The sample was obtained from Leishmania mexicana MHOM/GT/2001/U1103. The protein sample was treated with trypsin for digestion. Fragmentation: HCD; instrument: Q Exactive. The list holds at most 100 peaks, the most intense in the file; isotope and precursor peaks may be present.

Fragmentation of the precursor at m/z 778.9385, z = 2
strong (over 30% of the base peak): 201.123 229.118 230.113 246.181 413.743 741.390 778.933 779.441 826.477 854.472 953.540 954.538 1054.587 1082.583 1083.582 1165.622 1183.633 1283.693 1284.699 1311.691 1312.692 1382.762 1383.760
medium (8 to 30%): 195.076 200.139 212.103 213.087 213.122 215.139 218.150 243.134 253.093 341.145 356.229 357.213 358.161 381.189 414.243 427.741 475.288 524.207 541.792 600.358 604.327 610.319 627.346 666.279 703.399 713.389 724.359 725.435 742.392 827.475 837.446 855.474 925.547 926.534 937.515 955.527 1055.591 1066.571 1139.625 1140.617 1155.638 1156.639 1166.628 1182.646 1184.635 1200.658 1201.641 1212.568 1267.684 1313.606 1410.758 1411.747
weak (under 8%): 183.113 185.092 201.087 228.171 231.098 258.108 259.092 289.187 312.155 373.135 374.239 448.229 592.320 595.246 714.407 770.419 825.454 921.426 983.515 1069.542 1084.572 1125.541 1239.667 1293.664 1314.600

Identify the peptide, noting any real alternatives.
VEELRNIVETQVK (prob. 0.99)

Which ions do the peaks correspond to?
1082.58 is b9, 854.47 is b7, 1311.69 is b11, 953.54 is b8, 1283.69 is a11, 1382.76 is a12, 246.18 is y2, 778.93 is p++, 1083.58 is b9 isotope, 1183.63 is b10, 1165.62 is b10-H2O, 1312.69 is b11 isotope, 954.54 is b8 isotope, 229.12 is b2, 1054.59 is a9, 741.39 is b6, 201.12 is a2, 230.11 is int(TQ), 826.48 is a7, 779.44 is p++ isotope, 1383.76 is a12 isotope, 1284.70 is a11 isotope, 925.55 is a8, 1155.64 is a10, 475.29 is y4, 357.21 is y3-NH3, 855.47 is b7 isotope, 1184.64 is b10 isotope, 627.35 is b5, 1166.63 is b10-H2O isotope, 1055.59 is a9 isotope, 213.09 is int(ET-H2O), 358.16 is b3, 215.14 is int(EL-CO), 427.74 is b7++, 604.33 is y5, 1410.76 is b12, 356.23 is y3-H2O, 837.45 is b7-NH3, 1156.64 is a10 isotope, 827.48 is a7 isotope, 243.13 is int(EL), 541.79 is b9++, 742.39 is b6 isotope, 703.40 is y6, 212.10 is int(TQ-H2O), 600.36 is y10++, 713.39 is a6, 610.32 is b5-NH3, 724.36 is b6-NH3, 228.17 is y2-H2O, 374.24 is y3, 770.42 is p-NH3++, 231.10 is int(ET), 259.09 is int(EE), 592.32 is b10++